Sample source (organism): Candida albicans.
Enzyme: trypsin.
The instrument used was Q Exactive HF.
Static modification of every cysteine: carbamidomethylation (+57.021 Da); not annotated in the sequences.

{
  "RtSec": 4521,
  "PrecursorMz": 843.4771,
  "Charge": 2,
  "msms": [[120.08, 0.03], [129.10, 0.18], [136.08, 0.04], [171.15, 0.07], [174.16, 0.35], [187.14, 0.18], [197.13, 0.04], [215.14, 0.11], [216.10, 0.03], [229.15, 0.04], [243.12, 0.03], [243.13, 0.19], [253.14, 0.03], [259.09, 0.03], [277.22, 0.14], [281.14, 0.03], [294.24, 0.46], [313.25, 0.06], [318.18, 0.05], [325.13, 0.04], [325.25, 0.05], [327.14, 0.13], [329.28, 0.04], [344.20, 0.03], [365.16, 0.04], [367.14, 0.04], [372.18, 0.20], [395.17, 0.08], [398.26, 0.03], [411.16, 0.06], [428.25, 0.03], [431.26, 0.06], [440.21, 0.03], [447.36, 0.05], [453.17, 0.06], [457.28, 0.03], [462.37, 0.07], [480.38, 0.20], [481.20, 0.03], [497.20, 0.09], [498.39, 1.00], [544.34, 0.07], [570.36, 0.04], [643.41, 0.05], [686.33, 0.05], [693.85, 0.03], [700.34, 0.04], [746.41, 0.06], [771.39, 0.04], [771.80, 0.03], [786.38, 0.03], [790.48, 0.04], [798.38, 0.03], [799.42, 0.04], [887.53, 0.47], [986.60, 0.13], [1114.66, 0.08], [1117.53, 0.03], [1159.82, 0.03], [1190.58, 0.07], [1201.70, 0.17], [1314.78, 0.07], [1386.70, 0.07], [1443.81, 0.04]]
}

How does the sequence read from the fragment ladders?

The neutral mass of the precursor (m/z 843.4771, 2+) is 1684.940 Da.

We read the y series from the C-terminus, starting from water plus a proton (19.018):
y? 318.18: +299.16 = a mass that would fit L/I + W
y? 431.26: +113.08 = L/I
y? 544.34: +113.08 = L/I
y? 643.41: +99.07 = V
y? 790.48: +147.07 = F
y? 887.53: +97.05 = P
y? 986.60: +99.07 = V
y? 1114.66: +128.06 = Q
y? 1201.70: +87.04 = S
y? 1314.78: +113.08 = L/I
y? 1443.81: +129.03 = E
Last y ion to MH+: 242.14 = a mass that would fit E + L/I, or K + N

The b-ion series, read from the N-terminus, with a start of 1.007 (one proton):
b2 243.13: +242.12 = a mass that would fit E + L/I, or K + N
b3 372.18: +129.05 = E
b? 700.34: +328.16 = a gap of unknown composition
b? 799.42: +99.08 = V

That gives (242.12 Da)ELSQVPFVLL(299.16 Da); these steps do not settle the rest. Read L as L or I.

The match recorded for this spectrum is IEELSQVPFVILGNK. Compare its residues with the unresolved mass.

242.12: IE, 242.127 by calculation
299.16: GNK, 299.159 by calculation
Total: 1684.940 Da calculated, 1684.940 Da from the precursor.

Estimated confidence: secure, 99%
Labelled peaks:
ion	m/z
F immonium	120.08
y1-H2O+	129.10
a2+	215.14
b2+	243.13
y3+	318.18
internal VPF	344.20
b3+	372.18
internal LSQV	428.25
y4+	431.26
internal PFVI	457.28
y5+	544.34
internal PFVIL	570.36
y6+	643.41
b6+	700.34
y7+	790.48
b7+	799.42
y8+	887.53
y9+	986.60
y10+	1114.66
y11+	1201.70
y12+	1314.78
y13+	1443.81